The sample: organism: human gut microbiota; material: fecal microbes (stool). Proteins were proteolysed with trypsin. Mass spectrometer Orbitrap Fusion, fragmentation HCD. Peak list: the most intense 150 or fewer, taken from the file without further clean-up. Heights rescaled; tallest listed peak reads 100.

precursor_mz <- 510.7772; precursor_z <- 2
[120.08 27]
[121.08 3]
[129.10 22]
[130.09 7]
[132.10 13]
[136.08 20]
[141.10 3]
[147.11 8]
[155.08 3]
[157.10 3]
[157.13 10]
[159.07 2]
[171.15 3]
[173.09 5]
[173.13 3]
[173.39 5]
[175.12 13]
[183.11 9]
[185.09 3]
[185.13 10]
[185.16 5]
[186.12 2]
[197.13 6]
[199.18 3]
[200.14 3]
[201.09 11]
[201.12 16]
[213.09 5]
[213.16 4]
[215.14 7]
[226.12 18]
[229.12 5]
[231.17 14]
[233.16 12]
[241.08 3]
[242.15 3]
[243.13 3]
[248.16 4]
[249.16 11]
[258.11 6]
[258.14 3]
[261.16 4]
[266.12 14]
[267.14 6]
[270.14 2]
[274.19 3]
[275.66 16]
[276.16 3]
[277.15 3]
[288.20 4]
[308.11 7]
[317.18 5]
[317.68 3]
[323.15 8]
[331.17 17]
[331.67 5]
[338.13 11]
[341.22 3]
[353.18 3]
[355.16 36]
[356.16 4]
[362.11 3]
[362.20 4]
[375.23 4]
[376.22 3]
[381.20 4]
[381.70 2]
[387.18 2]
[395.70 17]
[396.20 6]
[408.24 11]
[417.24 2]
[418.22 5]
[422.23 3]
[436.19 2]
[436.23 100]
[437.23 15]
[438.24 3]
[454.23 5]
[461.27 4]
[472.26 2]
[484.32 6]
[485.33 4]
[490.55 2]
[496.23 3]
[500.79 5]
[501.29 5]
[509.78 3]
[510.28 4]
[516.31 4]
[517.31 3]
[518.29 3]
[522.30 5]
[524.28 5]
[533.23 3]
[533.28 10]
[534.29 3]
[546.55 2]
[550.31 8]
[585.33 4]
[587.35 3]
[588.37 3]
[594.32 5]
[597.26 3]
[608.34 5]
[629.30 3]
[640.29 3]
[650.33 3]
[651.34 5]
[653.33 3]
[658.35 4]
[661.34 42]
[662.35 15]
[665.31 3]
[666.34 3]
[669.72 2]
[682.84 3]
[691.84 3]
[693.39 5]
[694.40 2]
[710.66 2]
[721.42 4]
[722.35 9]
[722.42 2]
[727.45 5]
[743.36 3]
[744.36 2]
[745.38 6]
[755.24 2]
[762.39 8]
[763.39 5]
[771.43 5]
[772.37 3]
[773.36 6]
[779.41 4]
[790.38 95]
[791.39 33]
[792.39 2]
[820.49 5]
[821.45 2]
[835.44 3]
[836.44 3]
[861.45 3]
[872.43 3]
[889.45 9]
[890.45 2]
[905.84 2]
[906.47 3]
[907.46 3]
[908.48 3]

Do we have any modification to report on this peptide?
None to report.

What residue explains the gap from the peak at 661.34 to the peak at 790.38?
The separation is 129.04, consistent with glutamate (E) at residue mass 129.04.

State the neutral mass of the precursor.
Result 1019.540 Da; calc: (m/z − 1.00728) × 2.

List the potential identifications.
HQGLPQEVL
How sure: 99%

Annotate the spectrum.
132.10 -> y1, 201.12 -> int EV-CO, 213.16 -> y2-H2O, 226.12 -> int PQ, 229.12 -> int EV, 231.17 -> y2, 258.11 -> int QE, 266.12 -> b2, 267.14 -> b5 2+, 323.15 -> b3, 331.17 -> b6 2+, 331.67 -> b6 2+ isotope, 355.16 -> int PQE, 356.16 -> int PQE isotope, 387.18 -> b7-NH3 2+, 395.70 -> b7 2+, 396.20 -> b7 2+ isotope, 408.24 -> a4, 418.22 -> b4-H2O, 436.23 -> b4, 437.23 -> b4 isotope, 438.24 -> b4 2nd isotope, 454.23 -> int PQEV, 533.28 -> b5, 534.29 -> b5 isotope, 585.33 -> y5, 661.34 -> b6, 662.35 -> b6 isotope, 762.39 -> a7, 763.39 -> a7 isotope, 772.37 -> b7-H2O, 773.36 -> b7-NH3, 790.38 -> b7, 791.39 -> b7 isotope, 792.39 -> b7 2nd isotope, 861.45 -> a8, 872.43 -> b8-NH3, 889.45 -> b8, 890.45 -> b8 isotope

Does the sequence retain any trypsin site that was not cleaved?
None present.